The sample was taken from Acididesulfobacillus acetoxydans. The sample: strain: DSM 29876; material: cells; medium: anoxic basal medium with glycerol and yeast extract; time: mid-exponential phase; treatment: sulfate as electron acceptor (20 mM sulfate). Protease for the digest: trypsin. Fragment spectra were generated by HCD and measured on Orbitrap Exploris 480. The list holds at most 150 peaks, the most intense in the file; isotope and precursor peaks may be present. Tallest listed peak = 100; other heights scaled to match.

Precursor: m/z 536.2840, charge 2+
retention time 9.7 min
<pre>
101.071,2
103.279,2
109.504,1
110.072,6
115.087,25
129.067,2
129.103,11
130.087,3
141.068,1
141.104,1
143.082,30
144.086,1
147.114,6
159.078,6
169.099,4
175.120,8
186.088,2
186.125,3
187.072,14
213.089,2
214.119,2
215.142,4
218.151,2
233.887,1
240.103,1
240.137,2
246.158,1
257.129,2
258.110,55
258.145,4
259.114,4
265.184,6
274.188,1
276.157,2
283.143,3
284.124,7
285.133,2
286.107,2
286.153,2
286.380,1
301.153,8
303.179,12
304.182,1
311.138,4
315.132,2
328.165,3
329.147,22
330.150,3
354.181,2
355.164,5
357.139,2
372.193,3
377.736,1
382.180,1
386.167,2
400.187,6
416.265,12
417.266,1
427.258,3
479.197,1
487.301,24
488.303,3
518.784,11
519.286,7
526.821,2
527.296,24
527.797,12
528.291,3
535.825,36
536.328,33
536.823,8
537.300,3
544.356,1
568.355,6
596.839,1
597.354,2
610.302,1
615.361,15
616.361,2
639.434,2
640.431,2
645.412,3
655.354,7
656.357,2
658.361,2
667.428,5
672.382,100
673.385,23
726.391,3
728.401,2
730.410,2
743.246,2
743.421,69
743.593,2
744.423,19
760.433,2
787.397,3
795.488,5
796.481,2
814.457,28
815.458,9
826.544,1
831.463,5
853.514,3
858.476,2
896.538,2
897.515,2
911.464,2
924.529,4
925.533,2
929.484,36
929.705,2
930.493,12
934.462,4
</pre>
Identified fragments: y1 = 175.120 | y2 = 246.158 | y3 = 303.179 | y4 = 416.265 | y5 = 487.301 | y6 = 615.361 | y7 = 672.382 | y8 = 743.421 | y9 = 814.457 | y10 = 929.484 | b2 = 143.082 | b3 = 258.110 | b4 = 329.147 | b5 = 400.187 | y3-NH3 = 286.153 | y7-NH3 = 655.354 | y8-NH3 = 726.391 | b4-H2O = 311.138 | a2 = 115.087 | a4 = 301.153 | int AG = 129.067 | int AD-CO = 159.078 | int GQ = 186.088 | int AD = 187.072 | int DAAG = 315.132 | int AAGQ = 328.165 | Q immonium = 101.071 | b2 isotope = 144.086 | b3 isotope = 259.114 | y3 isotope = 304.182 | b4 isotope = 330.150 | y4 isotope = 417.266 | y5 isotope = 488.303 | y6 isotope = 616.361 | y7-NH3 isotope = 656.357 | y7 isotope = 673.385 | y8 isotope = 744.423 | y9 isotope = 815.458 | y10 isotope = 930.493
Peptide: AADAAGQALGAR
Match confidence: 99%
Chemical formula: C43H74N16O16
Error: +6.1 ppm
Explained intensity: 65%
Cleavages seen: 10 of 11
Organism: Acididesulfobacillus acetoxydans
Termini: one end was not made by the enzyme
Residues whose order the peaks leave open: none